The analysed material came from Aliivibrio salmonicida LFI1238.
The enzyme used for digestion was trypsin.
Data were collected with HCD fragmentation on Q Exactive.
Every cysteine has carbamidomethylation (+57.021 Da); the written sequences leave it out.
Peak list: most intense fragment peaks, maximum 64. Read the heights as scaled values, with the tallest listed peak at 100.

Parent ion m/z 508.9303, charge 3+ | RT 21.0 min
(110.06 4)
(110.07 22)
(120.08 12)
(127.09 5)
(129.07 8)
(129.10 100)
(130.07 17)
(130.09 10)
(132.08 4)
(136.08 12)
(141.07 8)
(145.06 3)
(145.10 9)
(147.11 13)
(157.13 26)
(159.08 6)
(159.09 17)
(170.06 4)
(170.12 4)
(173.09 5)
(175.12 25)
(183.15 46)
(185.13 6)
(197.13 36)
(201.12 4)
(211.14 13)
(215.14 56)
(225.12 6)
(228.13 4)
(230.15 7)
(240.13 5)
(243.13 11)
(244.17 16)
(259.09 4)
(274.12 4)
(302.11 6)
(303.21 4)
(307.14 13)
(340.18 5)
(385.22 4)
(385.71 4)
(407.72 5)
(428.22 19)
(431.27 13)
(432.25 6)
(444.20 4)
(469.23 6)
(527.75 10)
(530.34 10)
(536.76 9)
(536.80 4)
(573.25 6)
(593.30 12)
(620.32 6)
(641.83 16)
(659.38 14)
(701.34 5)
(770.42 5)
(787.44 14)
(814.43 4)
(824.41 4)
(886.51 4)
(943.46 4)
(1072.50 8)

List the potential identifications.
  ELPIEELKEHCK (confidence 0.99)

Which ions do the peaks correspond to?
  147.11 y1
  307.14 y2
  444.20 y3
  573.25 y4
  701.34 y5
  814.43 y6
  407.72 y6^2+
  943.46 y7
  1072.50 y8
  536.76 y8^2+
  593.30 y9^2+
  641.83 y10^2+
  428.22 y10^3+
  243.13 b2
  340.18 b3
  129.10 y1-18
  130.09 y1-17
  527.75 y8-18^2+
  225.12 b2-18
  215.14 a2
  469.23 PIEE internal
  110.07 immonium H